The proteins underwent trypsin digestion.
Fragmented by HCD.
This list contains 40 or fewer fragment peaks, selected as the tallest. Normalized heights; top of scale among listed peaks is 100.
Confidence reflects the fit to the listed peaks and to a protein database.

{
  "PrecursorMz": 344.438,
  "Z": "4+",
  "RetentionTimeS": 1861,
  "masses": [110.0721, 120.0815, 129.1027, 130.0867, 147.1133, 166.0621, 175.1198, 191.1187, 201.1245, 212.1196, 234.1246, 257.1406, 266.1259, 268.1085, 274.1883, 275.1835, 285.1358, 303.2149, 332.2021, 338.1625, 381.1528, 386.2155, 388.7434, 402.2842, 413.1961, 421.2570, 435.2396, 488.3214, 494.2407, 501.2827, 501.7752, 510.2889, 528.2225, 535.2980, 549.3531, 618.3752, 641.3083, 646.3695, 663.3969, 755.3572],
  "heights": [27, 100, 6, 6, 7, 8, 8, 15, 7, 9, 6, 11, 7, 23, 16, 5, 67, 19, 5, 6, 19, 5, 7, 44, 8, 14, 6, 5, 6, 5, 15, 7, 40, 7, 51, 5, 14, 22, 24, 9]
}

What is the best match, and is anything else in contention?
{"AFHQDLNFVRK": "99%"}

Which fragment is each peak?
immonium F at 120.0815, internal FH at 285.1358, y4 at 549.3531, y3 at 402.2842, internal FHQD at 528.2225, immonium H at 110.0721, y5 at 663.3969, y5-NH3 at 646.3695, y2 at 303.2149, internal HQD at 381.1528, a2 at 191.1187, y8-NH3 2+ at 501.7752, internal FH-CO at 257.1406, internal FHQ at 413.1961, y1 at 147.1133, y6 2+ at 388.7434, internal HQ at 266.1259, y8 2+ at 510.2889, b3-H2O at 338.1625, y10 3+ at 435.2396, internal HQDL at 494.2407, y1-NH3 at 130.0867, y1-H2O at 129.1027, y5 2+ at 332.2021, y4 2+ at 275.1835, y9 3+ at 386.2155, y8-H2O 2+ at 501.2827

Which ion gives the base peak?
The m/z 120.0815 peak is immonium F, meaning the immonium ion of phenylalanine.

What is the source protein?
Fatty acid desaturase 3 (FADS3, Q9Y5Q0), residues 76 to 86.

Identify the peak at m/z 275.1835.
The identity of the m/z 275.1835 peak is y4 2+: the last 4 residues (FVRK), charge 2+.

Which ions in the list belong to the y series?
y1, y2, y3, y4, y5, y6, y8, y9 and y10.